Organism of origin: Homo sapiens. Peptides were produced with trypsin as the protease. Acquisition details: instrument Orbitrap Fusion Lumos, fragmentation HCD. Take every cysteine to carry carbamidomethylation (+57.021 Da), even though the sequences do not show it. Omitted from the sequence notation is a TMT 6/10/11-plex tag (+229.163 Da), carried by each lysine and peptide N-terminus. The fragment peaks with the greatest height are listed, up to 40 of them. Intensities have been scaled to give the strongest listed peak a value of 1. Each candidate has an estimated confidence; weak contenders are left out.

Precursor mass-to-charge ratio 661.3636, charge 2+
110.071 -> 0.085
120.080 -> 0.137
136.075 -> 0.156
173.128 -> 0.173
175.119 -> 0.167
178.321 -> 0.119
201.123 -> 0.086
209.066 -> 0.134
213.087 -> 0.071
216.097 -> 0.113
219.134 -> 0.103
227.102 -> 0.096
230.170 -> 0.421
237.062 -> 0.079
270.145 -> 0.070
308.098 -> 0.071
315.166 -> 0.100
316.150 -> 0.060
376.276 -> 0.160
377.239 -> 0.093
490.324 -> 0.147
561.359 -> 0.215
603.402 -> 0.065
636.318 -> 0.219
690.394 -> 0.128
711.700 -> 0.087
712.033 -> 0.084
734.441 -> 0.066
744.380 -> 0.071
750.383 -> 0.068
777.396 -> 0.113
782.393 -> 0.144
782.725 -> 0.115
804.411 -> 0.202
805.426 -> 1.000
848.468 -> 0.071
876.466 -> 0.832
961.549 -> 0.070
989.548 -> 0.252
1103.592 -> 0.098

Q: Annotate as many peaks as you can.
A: 805.426 b5; 876.466 b6; 230.170 tag ion; 989.548 b7; 561.359 b3; 490.324 b2; 120.080 immonium F; 216.097 int. NT; 219.134 y2; 315.166 y3-H2O; 1103.592 b8; 377.239 b1; 201.123 y2-H2O; 848.468 a6; 961.549 a7; 316.150 y3-NH3

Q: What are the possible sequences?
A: FLAEDALNTV (prob. 0.99)

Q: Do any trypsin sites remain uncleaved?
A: Missed sites: 0.

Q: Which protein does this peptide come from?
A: Epithelial discoidin domain-containing receptor 1 (DDR1, Q08345), residues 904 to 913.

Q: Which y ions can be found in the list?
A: y2.

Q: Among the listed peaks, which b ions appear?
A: b1, b2, b3, b5, b6, b7 and b8.